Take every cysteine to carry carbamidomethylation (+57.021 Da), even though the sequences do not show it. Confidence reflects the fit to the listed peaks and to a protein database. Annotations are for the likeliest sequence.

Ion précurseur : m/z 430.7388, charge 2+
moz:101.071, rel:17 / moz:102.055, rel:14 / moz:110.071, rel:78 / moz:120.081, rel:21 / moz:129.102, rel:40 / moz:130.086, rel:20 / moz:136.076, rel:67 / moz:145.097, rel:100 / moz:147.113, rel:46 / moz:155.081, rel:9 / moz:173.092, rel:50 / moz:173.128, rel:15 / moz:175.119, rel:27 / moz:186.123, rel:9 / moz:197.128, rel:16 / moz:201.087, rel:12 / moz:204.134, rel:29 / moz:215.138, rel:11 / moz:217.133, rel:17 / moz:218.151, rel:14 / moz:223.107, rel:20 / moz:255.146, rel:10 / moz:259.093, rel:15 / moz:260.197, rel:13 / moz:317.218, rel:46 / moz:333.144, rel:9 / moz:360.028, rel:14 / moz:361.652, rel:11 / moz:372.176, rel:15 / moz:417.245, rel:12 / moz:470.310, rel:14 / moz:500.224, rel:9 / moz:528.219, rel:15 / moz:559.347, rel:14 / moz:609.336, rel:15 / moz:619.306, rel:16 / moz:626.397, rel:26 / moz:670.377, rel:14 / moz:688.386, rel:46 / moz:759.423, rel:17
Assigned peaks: y(1) = 147.113; y(2) = 204.134; y(3) = 317.218; y(5) = 559.347; y(6) = 688.386; y(7) = 759.423; b(2) = 173.092; y(1)-H2O = 129.102; y(1)-NH3 = 130.086; y(2)-H2O = 186.123; y(6)-H2O = 670.377; b(2)-H2O = 155.081; a(2) = 145.097; internal AE = 201.087; internal EE = 259.093; internal EEI = 372.176; imm. E = 102.055
Putative peptide: TAEEILGK
Assignment confidence: firm
Elemental formula: C37H65N9O14 | Bonds covered: 6 of 7 | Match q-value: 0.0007 | Order taken from the database: E4-I5

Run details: The proteins had been digested by trypsin. Fragmented by HCD.